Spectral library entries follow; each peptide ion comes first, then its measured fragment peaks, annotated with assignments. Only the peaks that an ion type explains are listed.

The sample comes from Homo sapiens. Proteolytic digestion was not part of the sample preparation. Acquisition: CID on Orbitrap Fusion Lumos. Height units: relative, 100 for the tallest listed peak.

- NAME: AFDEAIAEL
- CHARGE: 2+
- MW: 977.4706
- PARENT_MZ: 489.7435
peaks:
m=173.092;h=3 int EA-CO
m=201.087;h=12 int EA
m=243.134;h=4 y2-H2O
m=261.144;h=3 y2
m=314.170;h=2 y3-H2O
m=332.181;h=66 y3
m=445.266;h=8 y4
m=463.182;h=3 b4
m=516.301;h=4 y5
m=534.219;h=9 b5
m=647.303;h=100 b6
m=718.341;h=8 b7
m=847.383;h=21 b8
Reliability: 0.99